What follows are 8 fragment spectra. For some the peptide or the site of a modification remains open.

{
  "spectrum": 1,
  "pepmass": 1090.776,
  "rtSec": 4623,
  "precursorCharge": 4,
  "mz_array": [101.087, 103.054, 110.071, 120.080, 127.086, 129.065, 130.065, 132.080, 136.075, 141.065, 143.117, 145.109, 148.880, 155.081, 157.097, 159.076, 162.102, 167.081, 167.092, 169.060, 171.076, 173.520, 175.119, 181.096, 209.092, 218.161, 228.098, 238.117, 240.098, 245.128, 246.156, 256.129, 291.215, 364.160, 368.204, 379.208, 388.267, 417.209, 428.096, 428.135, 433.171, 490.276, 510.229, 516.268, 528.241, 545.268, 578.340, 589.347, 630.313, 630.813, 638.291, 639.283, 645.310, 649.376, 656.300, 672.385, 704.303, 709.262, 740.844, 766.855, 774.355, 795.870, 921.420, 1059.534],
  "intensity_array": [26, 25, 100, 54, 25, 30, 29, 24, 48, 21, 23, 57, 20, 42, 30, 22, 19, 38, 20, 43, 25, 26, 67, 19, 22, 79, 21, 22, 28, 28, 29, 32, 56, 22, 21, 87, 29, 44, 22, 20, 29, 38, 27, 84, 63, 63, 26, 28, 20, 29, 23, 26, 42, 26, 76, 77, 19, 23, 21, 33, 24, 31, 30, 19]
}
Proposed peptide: (itraq4)-TPFVTHPGYDTGN(deam)GIQLPGTSGQQPSVGQQMIFEEHGFR
Est. probability: 0.85
PTMs: an iTRAQ 4-plex tag on the N-terminus and deamidation on N13 | Precursor neutral mass: 4359.075 Da
Peaks accounted for: 175.12 (y1); 379.21 (y3); 516.27 (y4); 645.31 (y5); 774.36 (y6); 921.42 (y7); 246.16 (b1); 490.28 (b3); 589.35 (b4); 630.31 (b10(2+)); 766.86 (b13(2+)); 672.39 (b5-H2O); 218.16 (a1); 238.12 (int(PGT-H2O)); 256.13 (int(PGT)); 433.17 (int(PGYD)); 528.24 (int(PGTSGQ)); 110.07 (immonium H); 120.08 (immonium F); 136.08 (immonium Y); 145.11 (tag ion); 630.81 (b10(2+) iso1)

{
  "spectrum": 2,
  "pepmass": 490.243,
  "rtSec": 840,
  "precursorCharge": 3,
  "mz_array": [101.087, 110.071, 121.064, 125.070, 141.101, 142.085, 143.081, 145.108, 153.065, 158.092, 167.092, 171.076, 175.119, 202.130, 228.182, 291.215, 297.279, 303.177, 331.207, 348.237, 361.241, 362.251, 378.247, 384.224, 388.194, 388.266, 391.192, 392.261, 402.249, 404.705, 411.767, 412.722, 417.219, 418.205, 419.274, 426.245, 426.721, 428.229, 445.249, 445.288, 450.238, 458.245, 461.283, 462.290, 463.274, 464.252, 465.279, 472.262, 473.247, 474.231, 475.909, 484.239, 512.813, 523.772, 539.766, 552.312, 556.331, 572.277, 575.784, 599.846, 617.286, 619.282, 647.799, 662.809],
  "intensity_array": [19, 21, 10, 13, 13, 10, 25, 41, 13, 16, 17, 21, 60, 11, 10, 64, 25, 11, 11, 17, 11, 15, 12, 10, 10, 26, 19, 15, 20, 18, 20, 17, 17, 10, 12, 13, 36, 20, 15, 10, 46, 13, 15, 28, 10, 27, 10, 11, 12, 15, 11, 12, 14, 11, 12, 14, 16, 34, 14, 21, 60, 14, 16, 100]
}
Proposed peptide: (itraq4)-C(pam)C(cam)TK(itraq4)PESER
Est. probability: 0.90
PTMs: an iTRAQ 4-plex tag on the N-terminus, propionamide on C1, carbamidomethylation on C2 and an iTRAQ 4-plex tag on K4 | Precursor neutral mass: 1467.707 Da
Peaks accounted for: 175.12 (y1); 391.19 (y3); 617.29 (y5); 445.25 (y6(2+)); 575.78 (y8(2+)); 426.72 (b4(2+)); 539.77 (b6(2+)); 647.80 (b8(2+)); 158.09 (y1-NH3); 418.21 (b4-NH3(2+)); 484.24 (precursor-H2O(3+)); 145.11 (tag ion)

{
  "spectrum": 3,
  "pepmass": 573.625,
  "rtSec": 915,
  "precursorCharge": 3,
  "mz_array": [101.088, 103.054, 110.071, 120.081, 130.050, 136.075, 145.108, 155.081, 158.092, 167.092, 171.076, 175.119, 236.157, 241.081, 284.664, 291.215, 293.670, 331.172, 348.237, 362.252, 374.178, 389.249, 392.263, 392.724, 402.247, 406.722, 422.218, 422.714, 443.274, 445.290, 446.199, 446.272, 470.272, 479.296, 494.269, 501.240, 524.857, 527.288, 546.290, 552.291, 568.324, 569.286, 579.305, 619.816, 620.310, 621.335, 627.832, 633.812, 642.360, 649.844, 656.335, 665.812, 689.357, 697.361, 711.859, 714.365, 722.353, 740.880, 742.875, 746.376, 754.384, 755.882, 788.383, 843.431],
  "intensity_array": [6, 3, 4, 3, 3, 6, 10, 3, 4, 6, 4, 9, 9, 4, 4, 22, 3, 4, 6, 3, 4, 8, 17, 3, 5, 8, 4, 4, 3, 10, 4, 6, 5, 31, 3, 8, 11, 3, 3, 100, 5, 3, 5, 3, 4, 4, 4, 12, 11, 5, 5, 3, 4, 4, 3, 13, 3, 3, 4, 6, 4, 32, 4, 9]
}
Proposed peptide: (itraq4)-M(ox)ELE(cam)RPGGNEITR
Est. probability: 0.25
Not ruled out: (itraq4)-M(ox)E(cam)LERPGGNEITR [0.10]
The site of the modification is ambiguous.
Precursor neutral mass: 1717.853 Da
Peaks accounted for (best match): 175.12 (y1); 389.25 (y3); 689.36 (y6); 746.38 (y7); 843.43 (y8); 422.22 (y8(2+)); 649.84 (y11(2+)); 714.37 (y12(2+)); 665.81 (b10(2+)); 722.35 (b11(2+)); 158.09 (y1-NH3); 470.27 (b3-CH4SO); 656.34 (b4-CH4SO); 552.29 (precursor-CH4SO(3+)); 145.11 (tag ion)

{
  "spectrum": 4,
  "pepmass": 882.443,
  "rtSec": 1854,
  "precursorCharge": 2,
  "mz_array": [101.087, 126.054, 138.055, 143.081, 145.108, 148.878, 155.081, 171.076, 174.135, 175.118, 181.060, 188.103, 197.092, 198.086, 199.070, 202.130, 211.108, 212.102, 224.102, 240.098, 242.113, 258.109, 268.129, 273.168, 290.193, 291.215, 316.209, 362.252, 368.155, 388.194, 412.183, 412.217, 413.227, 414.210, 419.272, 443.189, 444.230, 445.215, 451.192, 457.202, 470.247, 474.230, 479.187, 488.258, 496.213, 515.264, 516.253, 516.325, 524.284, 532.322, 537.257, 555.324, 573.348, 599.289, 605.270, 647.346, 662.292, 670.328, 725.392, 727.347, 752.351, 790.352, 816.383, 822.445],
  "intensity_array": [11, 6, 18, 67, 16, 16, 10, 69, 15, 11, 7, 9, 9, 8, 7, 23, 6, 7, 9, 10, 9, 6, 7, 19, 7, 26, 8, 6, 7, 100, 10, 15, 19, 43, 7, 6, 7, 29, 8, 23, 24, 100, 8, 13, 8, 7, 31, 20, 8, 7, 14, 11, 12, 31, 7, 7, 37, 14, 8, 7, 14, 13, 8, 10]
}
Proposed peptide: (itraq4)-GPNGEAGSAGPP(ox)GPP(ox)GLR
Est. probability: 0.70
Precursor neutral mass: 1762.871 Da
Peaks accounted for: 175.12 (y1); 555.32 (y5); 725.39 (y7); 822.45 (y8); 202.13 (b1); 413.23 (b3); 470.25 (b4); 599.29 (b5); 670.33 (b6); 727.35 (b7); 174.14 (a1); 145.11 (tag ion)

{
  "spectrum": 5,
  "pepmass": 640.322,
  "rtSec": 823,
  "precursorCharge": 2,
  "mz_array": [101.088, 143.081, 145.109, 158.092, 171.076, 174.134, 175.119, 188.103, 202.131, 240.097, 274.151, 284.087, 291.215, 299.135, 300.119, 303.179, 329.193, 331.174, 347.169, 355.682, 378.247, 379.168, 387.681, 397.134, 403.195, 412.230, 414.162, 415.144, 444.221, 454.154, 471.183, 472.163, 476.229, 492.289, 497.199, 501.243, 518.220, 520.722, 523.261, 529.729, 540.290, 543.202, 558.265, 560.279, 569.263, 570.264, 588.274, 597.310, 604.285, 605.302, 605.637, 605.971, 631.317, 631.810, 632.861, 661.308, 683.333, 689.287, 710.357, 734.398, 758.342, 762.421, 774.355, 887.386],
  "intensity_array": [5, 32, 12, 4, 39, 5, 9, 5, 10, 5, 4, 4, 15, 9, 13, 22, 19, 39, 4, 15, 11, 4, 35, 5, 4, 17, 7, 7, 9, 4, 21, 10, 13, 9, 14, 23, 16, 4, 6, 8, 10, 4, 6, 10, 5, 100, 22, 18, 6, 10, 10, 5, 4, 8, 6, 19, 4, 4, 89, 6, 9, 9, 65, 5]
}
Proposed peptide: (itraq4)-EEDGNVNSK(itraq4)
Est. probability: 0.80
Precursor neutral mass: 1278.629 Da
Peaks accounted for: 291.22 (y1); 378.25 (y2); 492.29 (y3); 762.42 (y6); 274.15 (b1); 403.20 (b2); 518.22 (b3); 689.29 (b5); 631.32 (precursor-H2O(2+)); 631.81 (precursor-NH3(2+)); 145.11 (tag ion)

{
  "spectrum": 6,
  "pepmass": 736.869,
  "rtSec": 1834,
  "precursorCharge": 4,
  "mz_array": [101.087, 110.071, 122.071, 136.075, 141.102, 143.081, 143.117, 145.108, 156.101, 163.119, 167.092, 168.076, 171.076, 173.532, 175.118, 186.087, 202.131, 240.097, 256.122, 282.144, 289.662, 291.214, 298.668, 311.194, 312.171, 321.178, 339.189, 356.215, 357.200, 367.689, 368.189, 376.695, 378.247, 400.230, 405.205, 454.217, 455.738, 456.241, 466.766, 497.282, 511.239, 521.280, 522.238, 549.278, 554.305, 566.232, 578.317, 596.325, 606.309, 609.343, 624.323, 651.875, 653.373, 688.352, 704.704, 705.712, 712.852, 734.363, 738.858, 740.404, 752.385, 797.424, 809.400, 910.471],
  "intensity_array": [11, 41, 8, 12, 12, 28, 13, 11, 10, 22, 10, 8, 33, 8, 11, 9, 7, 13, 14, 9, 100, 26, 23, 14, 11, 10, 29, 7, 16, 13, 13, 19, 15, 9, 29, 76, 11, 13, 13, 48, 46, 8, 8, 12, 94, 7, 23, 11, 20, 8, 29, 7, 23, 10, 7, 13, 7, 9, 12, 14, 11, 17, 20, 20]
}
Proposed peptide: (itraq4)-GHNGLQGLP(ox)GIAGHHGDQGAP(ox)GSVGPAGPR
Est. probability: 0.30
Precursor neutral mass: 2943.447 Da
Peaks accounted for: 175.12 (y1); 400.23 (y4); 497.28 (y5); 554.31 (y6); 653.37 (y7); 740.40 (y8); 797.42 (y9); 910.47 (y10); 455.74 (y10(2+)); 202.13 (b1); 339.19 (b2); 312.17 (b5(2+)); 321.18 (b2-H2O); 606.31 (b5-NH3); 734.36 (b6-NH3); 367.69 (b6-NH3(2+)); 311.19 (a2); 549.28 (int(P(ox)GIAGH)); 110.07 (immonium H); 145.11 (tag ion)

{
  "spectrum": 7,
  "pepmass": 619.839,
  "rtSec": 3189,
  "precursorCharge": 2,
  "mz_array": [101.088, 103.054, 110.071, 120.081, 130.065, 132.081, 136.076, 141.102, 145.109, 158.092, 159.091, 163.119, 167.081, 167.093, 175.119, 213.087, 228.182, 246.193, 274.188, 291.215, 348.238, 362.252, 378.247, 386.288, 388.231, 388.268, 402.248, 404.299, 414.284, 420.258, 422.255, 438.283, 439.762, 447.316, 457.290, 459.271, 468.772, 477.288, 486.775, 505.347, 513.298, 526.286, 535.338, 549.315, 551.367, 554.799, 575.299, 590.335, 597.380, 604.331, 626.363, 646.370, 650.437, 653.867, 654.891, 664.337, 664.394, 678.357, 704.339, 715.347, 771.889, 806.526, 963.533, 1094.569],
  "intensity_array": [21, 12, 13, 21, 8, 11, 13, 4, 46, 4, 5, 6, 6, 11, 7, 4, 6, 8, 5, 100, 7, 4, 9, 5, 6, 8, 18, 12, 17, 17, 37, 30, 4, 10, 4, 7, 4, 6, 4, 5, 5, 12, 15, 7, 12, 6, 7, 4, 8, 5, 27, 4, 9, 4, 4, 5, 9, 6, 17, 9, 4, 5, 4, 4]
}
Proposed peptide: (itraq4)-MLE(cam)EIMK(itraq4)
Est. probability: 0.60
Precursor neutral mass: 1237.663 Da
Peaks accounted for: 291.22 (y1); 422.26 (y2); 535.34 (y3); 963.53 (y6); 575.30 (b3); 704.34 (b4); 274.19 (y1-NH3); 646.37 (y4-H2O); 145.11 (tag ion)

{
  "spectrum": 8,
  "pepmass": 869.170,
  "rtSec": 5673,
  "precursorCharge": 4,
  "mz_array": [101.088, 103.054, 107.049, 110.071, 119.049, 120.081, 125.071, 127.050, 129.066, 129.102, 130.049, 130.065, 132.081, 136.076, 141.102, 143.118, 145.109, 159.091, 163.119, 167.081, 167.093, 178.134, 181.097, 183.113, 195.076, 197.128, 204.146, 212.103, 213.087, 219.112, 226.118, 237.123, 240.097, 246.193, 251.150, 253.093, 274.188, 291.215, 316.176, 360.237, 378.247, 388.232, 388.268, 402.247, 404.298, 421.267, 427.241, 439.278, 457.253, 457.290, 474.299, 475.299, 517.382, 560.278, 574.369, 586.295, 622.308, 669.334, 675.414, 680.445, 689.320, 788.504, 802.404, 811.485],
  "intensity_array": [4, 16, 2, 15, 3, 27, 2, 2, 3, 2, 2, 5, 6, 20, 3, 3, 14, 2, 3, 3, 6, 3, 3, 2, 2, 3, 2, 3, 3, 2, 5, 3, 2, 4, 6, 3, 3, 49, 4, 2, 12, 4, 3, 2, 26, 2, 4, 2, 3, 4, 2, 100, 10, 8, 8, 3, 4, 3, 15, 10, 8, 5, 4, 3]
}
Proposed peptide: (itraq4)-SPQETYDVYC(cam)YVDHLDGDVFHLTVPSK(itraq4) selected as M+1
Est. probability: 0.90
PTMs: an iTRAQ 4-plex tag on the N-terminus, carbamidomethylation on C10 and an iTRAQ 4-plex tag on K27 | Precursor neutral mass: 3472.651 Da (M+1 peak)
Peaks accounted for: 291.22 (y1); 378.25 (y2); 475.30 (y3); 574.37 (y4); 675.41 (y5); 788.50 (y6); 457.25 (b3); 586.30 (b4); 274.19 (y1-NH3); 360.24 (y2-H2O); 457.29 (y3-H2O); 669.33 (b5-H2O); 204.15 (a1); 197.13 (int(VP)); 226.12 (int(PQ)); 251.15 (int(HL)); 253.09 (int(DH)); 110.07 (immonium H); 120.08 (immonium F); 136.08 (immonium Y); 145.11 (tag ion)

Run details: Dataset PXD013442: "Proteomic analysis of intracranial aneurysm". This one is from Homo sapiens. Pooled tissue disrupted in liquid nitrogen, lysed in 0.5% SDS/100 mM TEAB, BCA assay; serum pooled and depleted with MARS-14 column; iTRAQ labelling; LC-MS/MS on LTQ Orbitrap. Conditions of this sample: material: brain vessel tissue; groups in itraq mix: control and three intracranial aneurysm subgroups (pooled). Digest: trypsin. How were the spectra acquired? On LTQ Orbitrap, using HCD.